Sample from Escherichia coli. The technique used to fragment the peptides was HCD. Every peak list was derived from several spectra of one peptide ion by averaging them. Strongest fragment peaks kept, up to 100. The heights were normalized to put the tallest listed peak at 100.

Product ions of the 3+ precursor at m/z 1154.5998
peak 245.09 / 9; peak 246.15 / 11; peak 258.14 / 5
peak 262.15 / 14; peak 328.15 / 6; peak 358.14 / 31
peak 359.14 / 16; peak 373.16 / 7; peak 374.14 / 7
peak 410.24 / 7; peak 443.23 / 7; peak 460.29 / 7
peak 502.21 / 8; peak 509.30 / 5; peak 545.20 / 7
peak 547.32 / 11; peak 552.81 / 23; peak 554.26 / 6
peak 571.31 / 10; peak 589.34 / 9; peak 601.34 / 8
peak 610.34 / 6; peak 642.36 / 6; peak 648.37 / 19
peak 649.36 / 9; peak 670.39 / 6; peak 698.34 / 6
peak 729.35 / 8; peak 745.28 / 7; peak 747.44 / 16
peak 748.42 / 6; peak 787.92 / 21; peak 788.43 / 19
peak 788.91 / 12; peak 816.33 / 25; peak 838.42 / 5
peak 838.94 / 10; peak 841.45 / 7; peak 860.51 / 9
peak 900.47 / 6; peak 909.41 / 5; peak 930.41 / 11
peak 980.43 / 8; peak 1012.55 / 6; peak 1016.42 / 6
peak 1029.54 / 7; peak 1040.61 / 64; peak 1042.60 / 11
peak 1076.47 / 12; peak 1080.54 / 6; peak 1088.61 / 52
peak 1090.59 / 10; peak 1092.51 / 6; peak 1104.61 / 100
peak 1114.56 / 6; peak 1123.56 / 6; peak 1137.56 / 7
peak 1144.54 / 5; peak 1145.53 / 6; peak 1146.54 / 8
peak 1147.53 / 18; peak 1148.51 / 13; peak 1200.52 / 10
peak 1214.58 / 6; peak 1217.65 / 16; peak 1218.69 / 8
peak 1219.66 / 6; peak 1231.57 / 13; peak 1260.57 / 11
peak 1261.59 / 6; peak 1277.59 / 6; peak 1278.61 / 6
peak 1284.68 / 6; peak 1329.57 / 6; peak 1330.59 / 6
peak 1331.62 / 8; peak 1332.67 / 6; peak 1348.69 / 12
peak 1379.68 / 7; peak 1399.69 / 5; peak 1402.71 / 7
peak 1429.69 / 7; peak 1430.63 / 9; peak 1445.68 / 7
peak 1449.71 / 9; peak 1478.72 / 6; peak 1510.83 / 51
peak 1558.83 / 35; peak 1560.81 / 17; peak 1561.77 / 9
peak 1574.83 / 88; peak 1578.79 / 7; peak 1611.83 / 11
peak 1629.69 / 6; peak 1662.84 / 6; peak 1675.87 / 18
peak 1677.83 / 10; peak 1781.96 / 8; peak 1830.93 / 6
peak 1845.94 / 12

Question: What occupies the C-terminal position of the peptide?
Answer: The residue is arginine (R).

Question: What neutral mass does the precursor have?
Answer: The expression (m/z − 1.00728) × 3 evaluates to 3460.778 Da.

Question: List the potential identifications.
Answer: {"GDWWEAALFALSVAVGLTPEMLPM[+15.9949]IVTSTLAR": "98%"}

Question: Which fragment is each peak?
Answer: 246.15 y2 | 258.14 internal-SVA | 328.15 internal-TPE | 358.14 internal-PEM | 359.14 b3 | 460.29 y4 | 502.21 internal-WWE | 545.20 b4 | 547.32 y5 | 552.81 y10++ | 648.37 y6 | 649.36 y6 iso1 | 745.28 b6 | 747.44 y7 | 787.92 y14++ | 788.43 y14++ iso1 | 816.33 b7 | 838.42 y15++ | 838.94 y15++ iso1 | 860.51 y8 | 1040.61 y10-CH4SO | 1076.47 b9 | 1104.61 y10 | 1147.53 b10 | 1217.65 y11 | 1260.57 b11 | 1261.59 b11 iso1 | 1329.57 b12-H2O | 1330.59 b12-H2O iso1 | 1348.69 y12 | 1510.83 y14-CH4SO | 1574.83 y14 | 1675.87 y15 | 1781.96 y17-CH4SO | 1845.94 y17

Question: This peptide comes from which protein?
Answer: Magnesium-transporting ATPase, P-type 1 (mgtA, P0ABB8), residues 312 to 343.

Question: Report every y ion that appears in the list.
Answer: y2, y4, y5, y6, y7, y8, y10, y11, y12, y14, y15 and y17.

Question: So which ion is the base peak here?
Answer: The signal at m/z 1104.61 is annotated y10: the last 10 residues (PMIVTSTLAR), charge 1+.

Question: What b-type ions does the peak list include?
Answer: b3, b4, b6, b7, b9, b10 and b11.